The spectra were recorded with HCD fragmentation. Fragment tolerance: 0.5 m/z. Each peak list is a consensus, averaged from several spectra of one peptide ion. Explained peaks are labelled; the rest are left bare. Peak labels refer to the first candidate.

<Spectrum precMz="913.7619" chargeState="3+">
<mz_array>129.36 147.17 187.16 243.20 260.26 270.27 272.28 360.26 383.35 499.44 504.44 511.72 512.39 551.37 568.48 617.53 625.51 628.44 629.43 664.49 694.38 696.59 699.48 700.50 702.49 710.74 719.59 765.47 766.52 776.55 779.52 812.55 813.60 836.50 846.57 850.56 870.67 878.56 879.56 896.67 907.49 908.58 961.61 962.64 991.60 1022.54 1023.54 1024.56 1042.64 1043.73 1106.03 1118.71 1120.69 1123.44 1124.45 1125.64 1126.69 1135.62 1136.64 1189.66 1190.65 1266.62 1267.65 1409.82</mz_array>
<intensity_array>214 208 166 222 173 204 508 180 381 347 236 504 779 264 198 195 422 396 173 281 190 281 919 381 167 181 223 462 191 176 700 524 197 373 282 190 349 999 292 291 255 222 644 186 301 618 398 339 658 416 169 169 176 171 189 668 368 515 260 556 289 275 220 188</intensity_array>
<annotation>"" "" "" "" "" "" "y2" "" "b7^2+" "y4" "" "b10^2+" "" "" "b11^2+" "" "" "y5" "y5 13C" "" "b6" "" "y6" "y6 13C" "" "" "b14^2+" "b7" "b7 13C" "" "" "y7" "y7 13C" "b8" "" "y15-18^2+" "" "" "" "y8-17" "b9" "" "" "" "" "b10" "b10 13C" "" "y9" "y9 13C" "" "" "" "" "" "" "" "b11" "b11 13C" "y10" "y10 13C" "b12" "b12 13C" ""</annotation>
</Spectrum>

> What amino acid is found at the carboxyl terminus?
R, arginine.

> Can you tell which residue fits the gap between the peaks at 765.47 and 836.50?
The spacing of 71.03 matches alanine (A), whose residue mass is 71.04.

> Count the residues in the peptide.
It has 25 residues.

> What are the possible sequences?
{"PEHSENAAADLMGNIM[Oxidation]ETIAENLPR": "95%"}

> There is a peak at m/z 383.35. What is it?
The ion b7^2+ gives the peak at m/z 383.35; it corresponds to the first 7 residues (PEHSENA), charge 2+.

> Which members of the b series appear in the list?
b6, b7, b8, b9, b10, b11, b12 and b14.

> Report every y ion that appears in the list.
y2, y4, y5, y6, y7, y9 and y10.